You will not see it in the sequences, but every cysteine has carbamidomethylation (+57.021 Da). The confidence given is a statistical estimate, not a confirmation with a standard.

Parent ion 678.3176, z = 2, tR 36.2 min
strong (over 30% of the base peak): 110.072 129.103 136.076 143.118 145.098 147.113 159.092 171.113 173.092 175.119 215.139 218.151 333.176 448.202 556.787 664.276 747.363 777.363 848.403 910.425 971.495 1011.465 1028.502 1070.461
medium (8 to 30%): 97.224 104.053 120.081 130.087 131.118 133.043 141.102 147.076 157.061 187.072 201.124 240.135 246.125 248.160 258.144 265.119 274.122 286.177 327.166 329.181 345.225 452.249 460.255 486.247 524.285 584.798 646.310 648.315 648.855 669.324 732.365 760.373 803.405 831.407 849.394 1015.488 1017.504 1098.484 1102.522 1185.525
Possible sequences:
- GLSSYALSEDGEK | confident, 99%
Modified residues: none | Formula: C57H90N14O24 | Theoretical neutral mass: 1354.6252 Da | Backbone bonds with an ion: 9 of 12 | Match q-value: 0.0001 | Taxon: Myxococcus xanthus | Precursor neutral mass: 1354.621 Da | Order not fixed by the main ion series: G1-L2, S8-E9, G11-E12
Ions assigned: {"143.118": "a2+", "129.103": "y1-H2O+", "171.113": "b2+", "848.403": "y8+", "136.076": "immonium Y", "664.276": "y6+", "777.363": "y7+", "147.113": "y1+", "448.202": "y4+", "333.176": "y3+", "1011.465": "y9+", "130.087": "y1-NH3+", "258.144": "b3+", "1185.525": "y11+", "1098.484": "y10+", "240.135": "b3-H2O+", "327.166": "b4-H2O+"}

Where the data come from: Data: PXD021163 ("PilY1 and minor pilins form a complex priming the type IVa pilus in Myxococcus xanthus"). The sample was obtained from Myxococcus xanthus DK 1622. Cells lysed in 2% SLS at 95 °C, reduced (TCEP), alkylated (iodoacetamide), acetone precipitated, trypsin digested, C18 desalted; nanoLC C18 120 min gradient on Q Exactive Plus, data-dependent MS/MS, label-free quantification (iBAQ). Peptides were generated by digestion with trypsin.